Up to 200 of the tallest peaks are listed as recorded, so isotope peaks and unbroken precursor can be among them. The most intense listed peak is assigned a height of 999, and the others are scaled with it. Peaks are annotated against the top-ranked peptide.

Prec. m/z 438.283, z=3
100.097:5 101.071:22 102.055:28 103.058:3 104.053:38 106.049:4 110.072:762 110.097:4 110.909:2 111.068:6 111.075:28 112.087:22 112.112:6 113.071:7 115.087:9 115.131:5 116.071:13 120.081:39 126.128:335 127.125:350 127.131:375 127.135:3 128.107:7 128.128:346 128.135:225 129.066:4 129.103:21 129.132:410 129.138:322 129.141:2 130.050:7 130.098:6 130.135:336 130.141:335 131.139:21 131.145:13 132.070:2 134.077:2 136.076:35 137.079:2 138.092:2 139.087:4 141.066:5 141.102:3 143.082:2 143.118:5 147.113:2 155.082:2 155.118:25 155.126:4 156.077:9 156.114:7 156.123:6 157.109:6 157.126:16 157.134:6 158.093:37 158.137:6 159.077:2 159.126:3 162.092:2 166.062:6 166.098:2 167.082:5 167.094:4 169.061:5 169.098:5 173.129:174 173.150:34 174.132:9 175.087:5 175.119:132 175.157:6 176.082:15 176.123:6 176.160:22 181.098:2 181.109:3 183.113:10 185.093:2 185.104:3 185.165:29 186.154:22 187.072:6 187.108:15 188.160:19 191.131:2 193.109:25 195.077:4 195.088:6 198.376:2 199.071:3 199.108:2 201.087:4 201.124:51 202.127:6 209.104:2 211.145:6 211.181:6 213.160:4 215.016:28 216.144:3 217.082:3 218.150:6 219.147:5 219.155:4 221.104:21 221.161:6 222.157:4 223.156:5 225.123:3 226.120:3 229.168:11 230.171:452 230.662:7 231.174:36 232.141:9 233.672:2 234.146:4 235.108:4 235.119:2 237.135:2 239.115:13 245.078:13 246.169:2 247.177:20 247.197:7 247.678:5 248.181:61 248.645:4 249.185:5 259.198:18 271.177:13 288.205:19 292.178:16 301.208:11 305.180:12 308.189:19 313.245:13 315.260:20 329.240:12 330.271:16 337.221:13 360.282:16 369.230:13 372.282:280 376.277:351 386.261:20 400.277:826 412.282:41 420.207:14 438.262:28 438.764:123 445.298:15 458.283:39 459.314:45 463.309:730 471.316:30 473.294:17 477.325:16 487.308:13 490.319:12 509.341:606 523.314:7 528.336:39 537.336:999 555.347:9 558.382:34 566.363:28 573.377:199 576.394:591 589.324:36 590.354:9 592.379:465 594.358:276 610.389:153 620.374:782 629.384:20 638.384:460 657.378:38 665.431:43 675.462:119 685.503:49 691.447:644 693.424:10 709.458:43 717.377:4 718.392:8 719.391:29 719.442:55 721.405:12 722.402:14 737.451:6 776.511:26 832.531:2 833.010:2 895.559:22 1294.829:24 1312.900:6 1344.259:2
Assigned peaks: y1 +K(tmt) = 376.277, y2 +S = 463.309, y3 +L = 576.394, y4 +V = 675.462, y5 +T = 776.511, b2 +(tmt)-GL = 400.277, b3 +H = 537.336, b4 +T = 638.384, b5 +V = 737.451, b5^2 = 369.230, y2-H2O = 445.298, y2-H2O^2 = 223.156, y3-H2O = 558.382, y6-H2O = 895.559, b4-H2O = 620.374, b5-H2O = 719.442, b6-H2O = 832.531, a1 = 259.198, a2 = 372.282, a3 = 509.341, a4 = 610.389, a5 = 709.458, internal-TV-CO = 173.129, internal-TV-H2O = 183.113, internal-VL-CO = 185.165, internal-TV = 201.124, internal-VL = 213.160, internal-HT-H2O = 221.104, internal-HT = 239.115, imm. H = 110.072, intact tag = 230.171, reporter ion = 126.128, reporter ion = 127.125, reporter ion = 127.131, reporter ion = 127.135, reporter ion = 128.128, reporter ion = 128.135, reporter ion = 129.132, reporter ion = 129.138, reporter ion = 129.141, reporter ion = 130.135, reporter ion = 130.141, reporter ion = 131.139, reporter ion = 131.145, internal-TV-CO isotope = 174.132, internal-TV isotope = 202.127, intact tag isotope = 231.174
Candidate: (tmt)-GLHTVLSK(tmt)
How sure: 0.99
PTMs: a TMT 6/10/11-plex tag on the N-terminus and a TMT 6/10/11-plex tag on K8
Formula: C54[13C]8H107N13[15N]2O15
Calculated mass: 1311.8280 Da
Bond coverage: 6 of 7
Protein: Mid1-interacting protein 1 (MID1IP1, Q9NPA3)
Protein's organism: Homo sapiens
Order not shown by the fragments: G1-L2

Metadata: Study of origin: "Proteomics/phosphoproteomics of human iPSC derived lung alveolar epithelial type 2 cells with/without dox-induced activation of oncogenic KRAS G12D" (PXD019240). The sample originates from Homo sapiens. Conditions of this sample: strain: iPSC line with NKX2-1 GFP and SFTPC tdTomato reporters; material: iPSC-derived alveolar epithelial type 2 cells; genotype: doxycycline-inducible KRAS G12D in AAVS1; extract: whole proteome; tmt mix: doxycycline vs vehicle. Enzymatic digestion was performed using trypsin. What were the spectra measured on? Q Exactive HF-X. Fragment m/z values are singly charged equivalents where a charge could be assigned, and as recorded otherwise.